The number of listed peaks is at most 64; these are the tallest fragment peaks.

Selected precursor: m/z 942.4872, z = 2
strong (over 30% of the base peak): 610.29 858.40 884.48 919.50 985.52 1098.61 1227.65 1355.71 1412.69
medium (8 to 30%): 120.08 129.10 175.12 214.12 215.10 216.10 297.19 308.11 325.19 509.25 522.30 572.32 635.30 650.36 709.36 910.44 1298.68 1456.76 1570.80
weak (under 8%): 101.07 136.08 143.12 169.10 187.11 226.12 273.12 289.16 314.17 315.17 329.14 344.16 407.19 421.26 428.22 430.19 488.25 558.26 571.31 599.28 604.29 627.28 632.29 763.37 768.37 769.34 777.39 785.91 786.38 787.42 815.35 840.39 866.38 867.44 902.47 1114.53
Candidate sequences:
#1 VDVNTGAELTPHQTFVR (99%)
Mass error: +3.2 ppm | Cleavages seen: 14 of 16 | Taxon: Homo sapiens
What each peak is: 101.07 = imm Q | 120.08 = imm F | 175.12 = y1 | 187.11 = a2 | 214.12 = VN internal | 215.10 = b2 | 216.10 = NT internal | 273.12 = NTG internal | 314.17 = b3 | 315.17 = VNT internal | 329.14 = DVN internal | 344.16 = NTGA internal | 421.26 = y3 | 428.22 = b4 | 430.19 = DVNT internal | 522.30 = y4 | 650.36 = y5 | 769.34 = b8-NH3 | 777.39 = y14-NH3++ | 785.91 = y14++ | 787.42 = y6 | 867.44 = y7-NH3 | 884.48 = y7 | 985.52 = y8 | 1098.61 = y9 | 1227.65 = y10 | 1298.68 = y11 | 1355.71 = y12 | 1456.76 = y13 | 1570.80 = y14

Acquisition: Species sampled: Homo sapiens. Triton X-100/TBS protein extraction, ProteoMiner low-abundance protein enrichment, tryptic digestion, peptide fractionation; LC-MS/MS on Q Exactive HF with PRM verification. Fragmentation = HCD.